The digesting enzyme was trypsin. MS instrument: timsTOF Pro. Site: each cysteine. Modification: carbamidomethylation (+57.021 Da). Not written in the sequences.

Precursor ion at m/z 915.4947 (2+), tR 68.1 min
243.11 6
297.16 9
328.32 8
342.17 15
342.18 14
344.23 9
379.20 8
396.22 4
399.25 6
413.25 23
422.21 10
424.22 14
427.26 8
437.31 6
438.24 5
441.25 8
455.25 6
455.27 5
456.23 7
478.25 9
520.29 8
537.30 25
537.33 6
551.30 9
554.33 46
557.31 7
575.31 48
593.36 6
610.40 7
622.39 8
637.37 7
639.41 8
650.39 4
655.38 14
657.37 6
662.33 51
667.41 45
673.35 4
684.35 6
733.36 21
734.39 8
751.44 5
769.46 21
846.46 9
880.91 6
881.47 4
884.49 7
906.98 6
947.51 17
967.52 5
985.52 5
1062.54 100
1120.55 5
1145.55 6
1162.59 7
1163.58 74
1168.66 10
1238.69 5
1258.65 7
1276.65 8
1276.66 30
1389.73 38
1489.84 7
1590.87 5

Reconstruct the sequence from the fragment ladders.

The 2+ precursor at m/z 915.4947 corresponds to a neutral mass of 1828.975 Da.

We read the y series from the C-terminus, starting from water plus a proton (19.018):
y? 478.25: +459.23 = a gap of unknown composition
y? 575.31: +97.06 = P
y? 662.33: +87.02 = S
y? 733.36: +71.03 = A
y? 846.46: +113.10 = L/I
y? 947.51: +101.05 = T
y? 1062.54: +115.03 = perhaps D
y? 1163.58: +101.04 = T
y? 1276.66: +113.08 = L/I
y? 1389.73: +113.07 = L/I
Remainder from the last y ion to MH+: 440.25 = a gap of unknown composition

Beginning at a proton (1.007), read the b ions from the N-terminus:
b? 243.11: +242.10 = a gap consistent with N + Q
b? 342.17: +99.06 = V
b? 441.25: +99.08 = V
b? 554.33: +113.08 = L/I
b? 667.41: +113.08 = L/I
b? 1168.66: +501.25 = a gap of unknown composition

These singly charged ions give only part of the sequence: <gap 242.10>VVLLT<gap 115.03>TLASP<gap 459.23>. L = Leu or Ile.

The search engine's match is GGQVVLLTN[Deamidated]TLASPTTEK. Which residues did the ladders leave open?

242.10 Da is GGQ, whose residues add up to 242.102.
115.03 Da is N[Deamidated], whose residues add up to 115.027.
459.23 Da is TTEK, whose residues add up to 459.233.
Whole peptide: calculated 1828.978 Da, measured 1828.975.

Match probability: 99%
Fragment assignments: 243.11 [b3] | 342.17 [b4] | 413.25 [a5] | 424.22 [b5-NH3] | 441.25 [b5] | 478.25 [y4] | 537.30 [b6-NH3] | 554.33 [b6] | 575.31 [y5] | 650.39 [b7-NH3] | 662.33 [y6] | 667.41 [b7] | 733.36 [y7] | 751.44 [b8-NH3] | 846.46 [y8] | 906.98 [prec-NH3++] | 947.51 [y9] | 967.52 [b10-NH3] | 1062.54 [y10] | 1145.55 [y11-H2O] | 1163.58 [y11] | 1168.66 [b12] | 1258.65 [y12-H2O] | 1276.66 [y12] | 1389.73 [y13]